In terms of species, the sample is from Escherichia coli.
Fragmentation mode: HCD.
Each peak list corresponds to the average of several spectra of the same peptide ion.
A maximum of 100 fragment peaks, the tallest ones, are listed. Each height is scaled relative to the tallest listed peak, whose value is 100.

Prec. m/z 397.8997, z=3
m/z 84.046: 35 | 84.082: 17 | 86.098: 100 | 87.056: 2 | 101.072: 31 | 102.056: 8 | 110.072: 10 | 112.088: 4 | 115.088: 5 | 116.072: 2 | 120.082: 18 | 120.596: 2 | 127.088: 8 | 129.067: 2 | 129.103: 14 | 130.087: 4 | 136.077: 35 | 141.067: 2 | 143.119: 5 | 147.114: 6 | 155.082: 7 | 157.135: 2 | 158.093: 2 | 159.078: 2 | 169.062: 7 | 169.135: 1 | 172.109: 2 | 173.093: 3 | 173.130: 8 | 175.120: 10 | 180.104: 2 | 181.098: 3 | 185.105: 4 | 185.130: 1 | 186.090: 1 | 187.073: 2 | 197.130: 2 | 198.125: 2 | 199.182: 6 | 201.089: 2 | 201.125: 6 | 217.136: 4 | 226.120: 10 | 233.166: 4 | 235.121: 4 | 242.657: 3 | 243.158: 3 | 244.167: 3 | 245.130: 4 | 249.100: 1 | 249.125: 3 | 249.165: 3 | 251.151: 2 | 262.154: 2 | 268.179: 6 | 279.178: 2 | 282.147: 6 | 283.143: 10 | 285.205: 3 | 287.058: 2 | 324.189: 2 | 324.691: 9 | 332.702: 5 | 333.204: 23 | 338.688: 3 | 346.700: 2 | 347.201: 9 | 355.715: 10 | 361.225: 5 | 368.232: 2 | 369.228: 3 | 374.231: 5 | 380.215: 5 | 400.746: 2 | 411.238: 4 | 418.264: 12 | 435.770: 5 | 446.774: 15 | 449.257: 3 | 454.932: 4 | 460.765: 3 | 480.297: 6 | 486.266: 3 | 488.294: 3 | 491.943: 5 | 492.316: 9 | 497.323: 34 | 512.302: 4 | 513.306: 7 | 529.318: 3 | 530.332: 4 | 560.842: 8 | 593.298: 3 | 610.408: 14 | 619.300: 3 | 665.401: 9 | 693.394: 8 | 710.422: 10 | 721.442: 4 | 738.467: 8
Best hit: EGIGPQLPRPK
Assignment confidence: 99%
Alternative assignments: nothing close
PTMs: none | Theoretical neutral mass: 1190.6772 Da | Explained intensity: 47% | Protein match: DNA translocase FtsK (ftsK, P46889) | Taxon: Escherichia coli | Order taken from the database: E1-G2, P8-R9
Fragment ions:
mz,ion
86.10,imm(L/I)
84.05,imm(E-H2O)
497.32,y4
101.07,imm(Q)
84.08,imm(K-NH3)
446.77,y8²⁺
129.10,y1-H2O
610.41,y5
418.26,y7²⁺
283.14,GPQ internal
738.47,y6
102.06,a1
169.06,b2-H2O
480.30,y4-NH3
282.15,b3-H2O
147.11,y1
361.23,y6-NH3²⁺
721.44,y6-NH3
112.09,imm(R-NH3)
130.09,y1-NH3
244.17,y2
249.17,y4²⁺
187.07,b2
159.08,a2